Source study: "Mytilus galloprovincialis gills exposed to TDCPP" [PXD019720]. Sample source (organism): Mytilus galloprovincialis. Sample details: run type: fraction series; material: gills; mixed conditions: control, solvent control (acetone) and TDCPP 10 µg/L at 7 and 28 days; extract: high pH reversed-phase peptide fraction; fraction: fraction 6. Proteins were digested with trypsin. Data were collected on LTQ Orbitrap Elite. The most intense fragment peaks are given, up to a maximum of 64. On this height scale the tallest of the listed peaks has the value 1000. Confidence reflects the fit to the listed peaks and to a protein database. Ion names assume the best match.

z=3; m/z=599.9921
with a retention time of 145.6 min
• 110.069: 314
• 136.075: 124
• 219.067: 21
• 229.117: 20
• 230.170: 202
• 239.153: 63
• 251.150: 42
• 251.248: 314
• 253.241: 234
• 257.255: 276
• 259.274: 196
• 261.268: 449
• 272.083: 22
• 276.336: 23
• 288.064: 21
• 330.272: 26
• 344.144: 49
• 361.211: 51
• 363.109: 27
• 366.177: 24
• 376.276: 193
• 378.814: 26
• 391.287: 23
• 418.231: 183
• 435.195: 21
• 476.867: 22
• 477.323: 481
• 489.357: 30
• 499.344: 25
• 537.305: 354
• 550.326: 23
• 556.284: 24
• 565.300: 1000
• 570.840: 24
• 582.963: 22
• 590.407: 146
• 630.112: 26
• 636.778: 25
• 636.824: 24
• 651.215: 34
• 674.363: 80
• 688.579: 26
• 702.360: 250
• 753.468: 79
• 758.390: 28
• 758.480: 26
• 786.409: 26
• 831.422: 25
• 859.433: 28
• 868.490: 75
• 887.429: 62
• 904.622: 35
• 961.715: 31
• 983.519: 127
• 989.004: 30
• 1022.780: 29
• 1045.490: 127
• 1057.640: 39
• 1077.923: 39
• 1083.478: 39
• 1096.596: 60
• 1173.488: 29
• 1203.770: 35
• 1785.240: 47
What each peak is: y1 +K[TMT6plex] = 376.276, y2 +T = 477.323, y3 +I = 590.407, y4 +Y = 753.468, y5 +D = 868.490, y6 +D = 983.519, y7 +L = 1096.596, b1 +[TMT6plex]-M = 361.211, b2 +G = 418.231, b3 +F = 565.300, b4 +H = 702.360, b7 +LDD = 1045.490, a3 = 537.305, a4 = 674.363, internal LD = 229.117, internal HL = 251.150, internal LDD = 344.144, internal HLD = 366.177, Imm-H = 110.069, Imm-Y = 136.075, intact tag = 230.170
ID: [TMT6plex]-MGFHLDDYITK[TMT6plex] [99%]
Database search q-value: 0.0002
Protein: Collagen, type VI, alpha (MGAL_10B022863, A0A8B6H779)
Position in protein: 6087-6097
Species: Mytilus galloprovincialis
Order not fixed by the main ion series: none